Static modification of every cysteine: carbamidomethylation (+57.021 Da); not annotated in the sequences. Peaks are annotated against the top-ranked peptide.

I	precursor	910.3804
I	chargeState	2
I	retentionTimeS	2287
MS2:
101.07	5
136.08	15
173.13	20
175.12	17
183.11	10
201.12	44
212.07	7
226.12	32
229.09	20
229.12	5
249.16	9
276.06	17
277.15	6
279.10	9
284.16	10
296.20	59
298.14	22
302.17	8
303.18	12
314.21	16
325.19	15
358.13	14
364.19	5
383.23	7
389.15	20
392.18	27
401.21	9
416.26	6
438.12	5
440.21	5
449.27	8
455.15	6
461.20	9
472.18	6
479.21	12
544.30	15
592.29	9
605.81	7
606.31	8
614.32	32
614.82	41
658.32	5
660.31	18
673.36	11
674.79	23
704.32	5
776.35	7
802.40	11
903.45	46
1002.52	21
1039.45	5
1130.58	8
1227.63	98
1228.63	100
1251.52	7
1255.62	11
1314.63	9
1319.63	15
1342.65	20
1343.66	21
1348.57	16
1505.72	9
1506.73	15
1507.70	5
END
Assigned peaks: 212.07 (b2-NH3) | 229.09 (b2) | 358.13 (b3) | 455.15 (b4-NH3) | 472.18 (b4) | 674.79 (y12^2+) | 704.32 (y6) | 1039.45 (y9) | 1251.52 (y11) | 1348.57 (y12)
Sequence: NNENPPDGFMCPGGWK - probable
Molecular formula: C78H110N22O25S2 | Monoisotopic mass: 1818.7454 Da | Backbone bonds with an ion: 6 of 15 | From protein: ATP sulfurylase 1, chloroplastic (APS1, Q9LIK9) | Protein positions: 425-440 | Organism: Arabidopsis thaliana
Apparently also in the isolation window: LSIYDPQVTEEQIQR, charge 2, m/z 909.97; its peaks: 175.12 (y1) | 201.12 (b2) | 303.18 (y2) | 314.21 (b3) | 416.26 (y3) | 592.29 (b5) | 673.36 (y5) | 802.40 (y6) | 903.45 (y7) | 1002.52 (y8) | 1130.58 (y9) | 1227.63 (y10) | 1342.65 (y11) | 1505.72 (y12)

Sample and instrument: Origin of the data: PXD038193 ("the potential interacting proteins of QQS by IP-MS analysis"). Sampled organism(s): Arabidopsis thaliana. The sample: material: anthers; time: flower stage 12-15; genotype: QQS overexpression (35S:QQS-GFP); extract: anti-GFP immunoprecipitation. The digest was prepared with trypsin. Data were collected with HCD fragmentation on LTQ.